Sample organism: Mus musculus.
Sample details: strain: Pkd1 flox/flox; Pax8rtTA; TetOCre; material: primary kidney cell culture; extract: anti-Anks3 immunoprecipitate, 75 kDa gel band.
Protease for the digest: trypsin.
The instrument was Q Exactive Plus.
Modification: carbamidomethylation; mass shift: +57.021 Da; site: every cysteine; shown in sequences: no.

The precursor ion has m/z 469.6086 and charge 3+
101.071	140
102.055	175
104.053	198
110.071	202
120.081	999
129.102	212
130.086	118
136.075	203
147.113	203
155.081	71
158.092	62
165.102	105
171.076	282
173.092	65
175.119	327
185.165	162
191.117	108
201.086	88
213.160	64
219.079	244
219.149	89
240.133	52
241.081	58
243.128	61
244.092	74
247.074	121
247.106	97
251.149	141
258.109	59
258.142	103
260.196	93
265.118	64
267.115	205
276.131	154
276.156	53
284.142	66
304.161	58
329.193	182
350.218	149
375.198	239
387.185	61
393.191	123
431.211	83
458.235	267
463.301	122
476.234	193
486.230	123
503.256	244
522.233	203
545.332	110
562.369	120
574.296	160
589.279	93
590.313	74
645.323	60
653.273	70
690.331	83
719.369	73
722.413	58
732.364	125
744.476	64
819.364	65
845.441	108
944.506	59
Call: LVLHVLSAAQAER (confident)
Monoisotopic mass: 1405.8041 Da
Source protein: Semaphorin-3B (Sema3b, Q62177)
Position in protein: 657-669
Organism: Mus musculus
Stretches of unproven order: L1-V2, L3-H4
Ions assigned: 175.119 (y1), 503.256 (y4), 375.198 (y3), 110.071 (immonium H), 102.055 (immonium E), 185.165 (a2), 574.296 (y5), 350.218 (int. VLH), 101.071 (immonium Q), 732.364 (y7), 486.230 (y4-NH3), 463.301 (b4), 562.369 (b5), 845.441 (y8), 744.476 (b7-H2O), 213.160 (b2), 158.092 (y1-NH3), 243.128 (y4-H2O(2+)), 645.323 (y6), 944.506 (y9), 304.161 (y2)